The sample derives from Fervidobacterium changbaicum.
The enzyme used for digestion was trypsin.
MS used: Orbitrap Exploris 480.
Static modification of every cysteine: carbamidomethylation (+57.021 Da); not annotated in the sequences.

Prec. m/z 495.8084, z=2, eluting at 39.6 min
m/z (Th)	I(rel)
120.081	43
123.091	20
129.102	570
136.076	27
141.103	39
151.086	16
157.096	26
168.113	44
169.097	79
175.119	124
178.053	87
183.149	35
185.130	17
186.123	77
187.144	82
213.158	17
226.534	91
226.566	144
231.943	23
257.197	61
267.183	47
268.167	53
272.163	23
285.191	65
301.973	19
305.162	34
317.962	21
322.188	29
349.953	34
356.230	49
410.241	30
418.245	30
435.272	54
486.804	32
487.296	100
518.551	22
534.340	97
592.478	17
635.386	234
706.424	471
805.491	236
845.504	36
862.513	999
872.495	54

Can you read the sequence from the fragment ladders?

A precursor at m/z 495.8084 with charge 2+ means a neutral mass of 989.602 Da.

y-ion series, C-terminus onward, starting at 19.018 (water plus a proton):
y1 175.119: +156.101 = R
y2 322.188: +147.069 = F
y3 435.272: +113.084 = L/I
y4 534.340: +99.068 = V
y5 635.386: +101.046 = T
y6 706.424: +71.038 = A
y7 805.491: +99.067 = V
y8 862.513: +57.022 = G
Subtract the last y ion from the whole peptide (MH+): 128.10 = K

b series read N-terminus first; origin at a proton (1.007):
b2 186.123: +185.116 = a gap (could be G + K, in either order)
b3 285.191: +99.068 = V
b4 356.230: +71.039 = A

KGVATVLFR matches; calculated mass 989.602 Da. These steps cannot tell L from I.

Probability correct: 0.99
Fragment ions:
y8 862.51
int GV-CO 129.10
y6 706.42
y7 805.49
y5 635.39
y1 175.12
parent-NH3 2+ 487.30
y4 534.34
b2-NH3 169.10
b2 186.12
b3 285.19
a3 257.20
y3 435.27
b3-NH3 268.17
b4 356.23
b3-H2O 267.18
b2-H2O 168.11
imm. F 120.08
y2-NH3 305.16
parent-H2O 2+ 486.80
y3-NH3 418.25
y2 322.19
int GV 157.10
int VL 213.16